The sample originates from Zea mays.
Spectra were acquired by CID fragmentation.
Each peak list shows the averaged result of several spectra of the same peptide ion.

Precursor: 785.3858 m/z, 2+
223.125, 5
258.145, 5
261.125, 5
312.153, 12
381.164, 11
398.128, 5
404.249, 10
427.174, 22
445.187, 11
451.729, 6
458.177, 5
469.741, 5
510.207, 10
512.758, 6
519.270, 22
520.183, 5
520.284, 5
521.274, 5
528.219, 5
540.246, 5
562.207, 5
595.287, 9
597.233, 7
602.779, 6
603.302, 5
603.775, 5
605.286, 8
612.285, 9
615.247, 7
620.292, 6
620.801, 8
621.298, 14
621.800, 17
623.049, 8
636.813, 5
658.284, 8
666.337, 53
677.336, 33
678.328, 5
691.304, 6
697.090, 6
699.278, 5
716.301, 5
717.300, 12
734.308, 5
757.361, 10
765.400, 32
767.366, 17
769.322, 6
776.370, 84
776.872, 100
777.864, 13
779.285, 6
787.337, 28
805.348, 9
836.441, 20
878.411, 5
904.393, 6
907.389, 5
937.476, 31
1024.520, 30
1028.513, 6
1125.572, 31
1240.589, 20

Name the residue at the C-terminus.
It is lysine (K).

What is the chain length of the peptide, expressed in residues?
It contains 14 residues.

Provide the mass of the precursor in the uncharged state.
The calculation (m/z − 1.00728) × 2 returns 1568.757 Da.

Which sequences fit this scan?
ESIDTSTAVFDKEK
Confidence: firm

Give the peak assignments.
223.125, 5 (none)
258.145, 5 (y_2-18)
261.125, 5 (none)
312.153, 12 (b_3-18)
381.164, 11 (none)
398.128, 5 (none)
404.249, 10 (y_3)
427.174, 22 (b_4-18)
445.187, 11 (b_4)
451.729, 6 (none)
458.177, 5 (none)
469.741, 5 (none)
510.207, 10 (none)
512.758, 6 (y_9^2)
519.270, 22 (y_4)
520.183, 5 (none)
520.284, 5 (none)
521.274, 5 (none)
528.219, 5 (b_5-18)
540.246, 5 (none)
562.207, 5 (none)
595.287, 9 (none)
597.233, 7 (none)
602.779, 6 (none)
603.302, 5 (none)
603.775, 5 (none)
605.286, 8 (none)
612.285, 9 (y_11-17^2)
615.247, 7 (b_6-18)
620.292, 6 (none)
620.801, 8 (y_11^2)
621.298, 14 (none)
621.800, 17 (none)
623.049, 8 (none)
636.813, 5 (none)
658.284, 8 (none)
666.337, 53 (y_5)
677.336, 33 (y_12^2)
678.328, 5 (none)
691.304, 6 (none)
697.090, 6 (none)
699.278, 5 (none)
716.301, 5 (b_7-18)
717.300, 12 (none)
734.308, 5 (b_7)
757.361, 10 (none)
765.400, 32 (y_6)
767.366, 17 (none)
769.322, 6 (none)
776.370, 84 (prec-18^2)
776.872, 100 (prec-17^2)
777.864, 13 (none)
779.285, 6 (none)
787.337, 28 (b_8-18)
805.348, 9 (b_8)
836.441, 20 (y_7)
878.411, 5 (none)
904.393, 6 (b_9)
907.389, 5 (none)
937.476, 31 (y_8)
1024.520, 30 (y_9)
1028.513, 6 (none)
1125.572, 31 (y_10)
1240.589, 20 (y_11)

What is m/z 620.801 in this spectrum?
The peak at m/z 620.801 is the ion y_11^2, which here means the last 11 residues (DTSTAVFDKEK), charge 2+.

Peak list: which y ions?
y3, y4, y5, y6, y7, y8, y9, y10, y11 and y12.

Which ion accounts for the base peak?
m/z 776.872 = prec-17^2; the whole peptide after loss of ammonia.